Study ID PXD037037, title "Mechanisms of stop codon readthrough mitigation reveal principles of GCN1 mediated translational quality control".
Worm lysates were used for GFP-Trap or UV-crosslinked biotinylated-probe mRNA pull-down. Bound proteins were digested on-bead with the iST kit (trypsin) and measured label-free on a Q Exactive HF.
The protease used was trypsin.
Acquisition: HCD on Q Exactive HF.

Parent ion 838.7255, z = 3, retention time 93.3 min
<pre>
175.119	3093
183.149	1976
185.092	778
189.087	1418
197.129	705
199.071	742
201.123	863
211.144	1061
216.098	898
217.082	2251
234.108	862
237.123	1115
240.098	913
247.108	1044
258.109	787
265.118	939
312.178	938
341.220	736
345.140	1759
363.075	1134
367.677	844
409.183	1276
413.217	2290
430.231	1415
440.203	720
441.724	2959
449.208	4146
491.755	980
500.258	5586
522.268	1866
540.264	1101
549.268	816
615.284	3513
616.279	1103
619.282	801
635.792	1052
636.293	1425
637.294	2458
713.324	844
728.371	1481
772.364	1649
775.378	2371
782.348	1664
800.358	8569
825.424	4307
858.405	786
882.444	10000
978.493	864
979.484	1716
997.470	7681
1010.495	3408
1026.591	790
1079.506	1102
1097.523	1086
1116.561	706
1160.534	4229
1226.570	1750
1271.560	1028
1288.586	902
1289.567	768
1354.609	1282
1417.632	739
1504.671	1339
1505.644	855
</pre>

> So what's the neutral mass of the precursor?
A neutral mass of 2513.155 Da follows from (m/z − 1.00728) × 3.

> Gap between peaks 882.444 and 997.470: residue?
For a gap of 115.026, the match is aspartate (D), with residue mass 115.027.

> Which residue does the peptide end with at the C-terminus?
Residue: arginine (R).

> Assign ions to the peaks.
- 175.119: y1 +R
- 312.178: y2 +H
- 500.258: y4 +ST
- 615.284: y5 +D
- 728.371: y6 +L
- 825.424: y7 +P
- 882.444: y8 +G
- 441.724: y8(2+)
- 997.470: y9 +D
- 1160.534: y10 +Y
- 1288.586: y11 +Q
- 1417.632: y12 +E
- 1504.671: y13 +S
- 185.092: b2 +SP
- 409.183: b4 +SH
- 522.268: b5 +L
- 637.294: b6 +D
- 800.358: b7 +Y
- 449.208: b8(2+) +P
- 1010.495: b9 +I
- 1097.523: b10 +S
- 549.268: b10(2+)
- 1226.570: b11 +E
- 1271.560: y11-NH3
- 635.792: y11-H2O(2+)
- 636.293: y11-NH3(2+)
- 619.282: b6-H2O
- 782.348: b7-H2O
- 440.203: b8-H2O(2+)
- 540.264: b10-H2O(2+)
- 772.364: a7
- 183.149: int. PI-CO
- 189.087: int. ST
- 199.071: int. SE-H2O
- 201.123: int. IS
- 211.144: int. PI
- 217.082: int. SE
- 240.098: int. EQ-H2O
- 258.109: int. EQ
- 345.140: int. SEQ
- 713.324: int. PSHLDY

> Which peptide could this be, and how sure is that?
SPSHLDYPISEQYDGPLDSTHR
Match probability: 99%

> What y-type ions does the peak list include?
y1, y2, y4, y5, y6, y7, y8, y9, y10, y11, y12 and y13.